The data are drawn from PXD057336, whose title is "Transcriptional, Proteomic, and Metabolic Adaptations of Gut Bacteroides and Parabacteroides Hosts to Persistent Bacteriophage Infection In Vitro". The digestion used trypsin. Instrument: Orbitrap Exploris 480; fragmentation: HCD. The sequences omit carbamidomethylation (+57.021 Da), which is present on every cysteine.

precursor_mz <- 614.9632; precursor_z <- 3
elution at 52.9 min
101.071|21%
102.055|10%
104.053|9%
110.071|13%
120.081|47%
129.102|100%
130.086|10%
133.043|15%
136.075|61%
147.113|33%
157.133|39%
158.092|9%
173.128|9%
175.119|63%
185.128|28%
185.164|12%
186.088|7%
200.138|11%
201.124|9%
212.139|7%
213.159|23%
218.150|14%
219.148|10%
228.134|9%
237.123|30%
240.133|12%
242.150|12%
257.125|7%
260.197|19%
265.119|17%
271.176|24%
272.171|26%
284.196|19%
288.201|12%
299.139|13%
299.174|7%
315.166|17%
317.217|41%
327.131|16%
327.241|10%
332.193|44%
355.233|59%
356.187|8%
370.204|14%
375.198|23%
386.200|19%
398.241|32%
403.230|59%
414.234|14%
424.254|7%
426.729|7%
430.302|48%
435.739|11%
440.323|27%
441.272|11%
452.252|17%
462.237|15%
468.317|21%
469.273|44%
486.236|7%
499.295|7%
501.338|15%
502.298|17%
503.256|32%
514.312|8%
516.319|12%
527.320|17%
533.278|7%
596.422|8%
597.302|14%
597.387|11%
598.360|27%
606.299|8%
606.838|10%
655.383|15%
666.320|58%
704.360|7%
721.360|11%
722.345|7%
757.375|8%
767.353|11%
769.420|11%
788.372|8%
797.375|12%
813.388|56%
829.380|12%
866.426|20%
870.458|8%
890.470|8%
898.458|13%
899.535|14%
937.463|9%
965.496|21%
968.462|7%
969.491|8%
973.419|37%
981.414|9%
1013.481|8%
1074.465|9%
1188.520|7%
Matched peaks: 101.071 = imm. Q, 102.055 = imm. E, 120.081 = imm. F, 133.043 = imm. C(cam), 136.075 = imm. Y, 158.092 = y1-NH3, 175.119 = y1, 240.133 = b2-H2O, 315.166 = b3, 375.198 = y3, 398.241 = int GVLQ, 414.234 = b4, 426.729 = b8-H2O++, 435.739 = b8++, 503.256 = y4, 527.320 = b5, 655.383 = b6, 666.320 = y5, 769.420 = b7, 813.388 = y6, 973.419 = y7, 1074.465 = y8, 1188.520 = y9
Call: KEGVLQNTCFYQAER [near certain]
Measured neutral mass: 1841.868 Da; Order not shown by the fragments: K1-G3, A13-E14